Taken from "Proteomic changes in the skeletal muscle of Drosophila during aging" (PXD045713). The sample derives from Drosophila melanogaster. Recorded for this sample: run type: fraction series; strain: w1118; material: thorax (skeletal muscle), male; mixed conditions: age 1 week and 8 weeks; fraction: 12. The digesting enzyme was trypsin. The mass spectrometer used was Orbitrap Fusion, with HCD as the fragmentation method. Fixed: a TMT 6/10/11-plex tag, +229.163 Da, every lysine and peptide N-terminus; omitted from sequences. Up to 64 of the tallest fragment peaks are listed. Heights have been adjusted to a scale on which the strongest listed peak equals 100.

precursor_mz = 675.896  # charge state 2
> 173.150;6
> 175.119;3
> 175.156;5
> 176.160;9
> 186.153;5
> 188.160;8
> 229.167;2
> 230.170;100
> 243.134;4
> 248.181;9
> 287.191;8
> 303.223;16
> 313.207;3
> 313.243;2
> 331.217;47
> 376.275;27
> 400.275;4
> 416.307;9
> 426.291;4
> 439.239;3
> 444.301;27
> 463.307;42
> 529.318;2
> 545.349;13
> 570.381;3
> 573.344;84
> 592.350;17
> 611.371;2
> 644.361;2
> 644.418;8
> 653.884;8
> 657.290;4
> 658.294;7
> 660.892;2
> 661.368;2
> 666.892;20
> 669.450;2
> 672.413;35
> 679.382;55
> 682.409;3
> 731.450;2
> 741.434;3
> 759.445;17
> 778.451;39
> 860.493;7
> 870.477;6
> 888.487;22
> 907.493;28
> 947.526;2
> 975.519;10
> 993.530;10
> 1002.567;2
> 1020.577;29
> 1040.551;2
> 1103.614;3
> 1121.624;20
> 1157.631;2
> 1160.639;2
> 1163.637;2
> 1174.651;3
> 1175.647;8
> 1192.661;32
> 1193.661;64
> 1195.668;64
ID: TLEVSESK (0.99)
Modified residues: only the fixed ones
Formula: C53[13C]8H105N11[15N]2O20
Theoretical neutral mass: 1349.7808 Da
Share of listed intensity explained: 68%
Bonds covered: 7 of 7
Organism: Drosophila melanogaster
Measured neutral mass: 1349.777 Da
Annotated peaks:
> 173.150;6 <unassigned>
> 175.119;3 <unassigned>
> 175.156;5 <unassigned>
> 176.160;9 <unassigned>
> 186.153;5 <unassigned>
> 188.160;8 <unassigned>
> 229.167;2 <unassigned>
> 230.170;100 <whole tag>
> 243.134;4 <int(LE)>
> 248.181;9 <unassigned>
> 287.191;8 <unassigned>
> 303.223;16 <a1>
> 313.207;3 <unassigned>
> 313.243;2 <unassigned>
> 331.217;47 <b1>
> 376.275;27 <y1>
> 400.275;4 <unassigned>
> 416.307;9 <a2>
> 426.291;4 <b2-H2O>
> 439.239;3 <unassigned>
> 444.301;27 <b2>
> 463.307;42 <y2>
> 529.318;2 <unassigned>
> 545.349;13 <a3>
> 570.381;3 <unassigned>
> 573.344;84 <b3>
> 592.350;17 <y3>
> 611.371;2 <unassigned>
> 644.361;2 <unassigned>
> 644.418;8 <a4>
> 653.884;8 <unassigned>
> 657.290;4 <unassigned>
> 658.294;7 <unassigned>
> 660.892;2 <unassigned>
> 661.368;2 <y4-H2O>
> 666.892;20 <parent-H2O++>
> 669.450;2 <unassigned>
> 672.413;35 <b4>
> 679.382;55 <y4>
> 682.409;3 <unassigned>
> 731.450;2 <a5>
> 741.434;3 <b5-H2O>
> 759.445;17 <b5>
> 778.451;39 <y5>
> 860.493;7 <a6>
> 870.477;6 <b6-H2O>
> 888.487;22 <b6>
> 907.493;28 <y6>
> 947.526;2 <a7>
> 975.519;10 <b7>
> 993.530;10 <unassigned>
> 1002.567;2 <y7-H2O>
> 1020.577;29 <y7>
> 1040.551;2 <unassigned>
> 1103.614;3 <unassigned>
> 1121.624;20 <unassigned>
> 1157.631;2 <unassigned>
> 1160.639;2 <unassigned>
> 1163.637;2 <unassigned>
> 1174.651;3 <unassigned>
> 1175.647;8 <unassigned>
> 1192.661;32 <unassigned>
> 1193.661;64 <unassigned>
> 1195.668;64 <unassigned>